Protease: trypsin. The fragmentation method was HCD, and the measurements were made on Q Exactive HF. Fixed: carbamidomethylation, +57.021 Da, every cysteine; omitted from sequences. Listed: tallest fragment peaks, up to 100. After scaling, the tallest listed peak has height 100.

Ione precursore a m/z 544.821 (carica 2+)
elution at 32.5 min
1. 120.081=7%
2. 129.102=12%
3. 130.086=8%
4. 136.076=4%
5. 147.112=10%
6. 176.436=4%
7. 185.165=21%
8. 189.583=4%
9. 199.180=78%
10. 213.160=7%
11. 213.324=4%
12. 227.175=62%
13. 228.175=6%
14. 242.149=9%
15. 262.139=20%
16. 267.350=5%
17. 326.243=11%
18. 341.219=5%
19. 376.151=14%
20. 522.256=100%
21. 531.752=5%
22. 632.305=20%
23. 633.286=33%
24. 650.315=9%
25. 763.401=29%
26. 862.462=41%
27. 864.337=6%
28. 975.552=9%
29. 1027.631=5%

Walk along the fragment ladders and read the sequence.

From precursor m/z 544.821 and charge 2+, the neutral mass comes to 1087.627 Da.

y ladder, starting at 19.018 for water plus a proton, read from the C-terminus:
y1 147.112: +128.094 = K
y2 262.139: +115.027 = D
y4 522.256: +260.117 = possibly L/I + M(+15.99), or P + Y (order not shown)
y5 650.315: +128.059 = Q
y6 763.401: +113.086 = L/I
y7 862.462: +99.061 = V
y8 975.552: +113.090 = L/I
From the last y ion to the intact peptide (MH+): 113.08 = L/I

Starting from a proton (1.007), the b series reads from the N-terminus:
b2 227.175: +226.168 = a mass that would fit L/I + L/I
b3 326.243: +99.068 = V

These steps get as far as LLVLQ{260.117}DK, leaving the gaps open. I and L are not distinguished.

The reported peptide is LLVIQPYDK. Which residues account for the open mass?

260.117: PY, 260.116 by calculation
Total: 1087.628 Da calculated, 1087.627 Da from the precursor.

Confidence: 99%
Peak labels:
m/z 129.102: y1-H2O
m/z 130.086: y1-NH3
m/z 136.076: immonium Y
m/z 147.112: y1
m/z 185.165: internal LV-CO
m/z 199.180: a2
m/z 213.160: internal LV
m/z 227.175: b2
m/z 242.149: internal IQ
m/z 262.139: y2
m/z 326.243: b3
m/z 341.219: internal VIQ
m/z 376.151: internal PYD
m/z 522.256: y4
m/z 632.305: y5-H2O
m/z 633.286: y5-NH3
m/z 650.315: y5
m/z 763.401: y6
m/z 862.462: y7
m/z 975.552: y8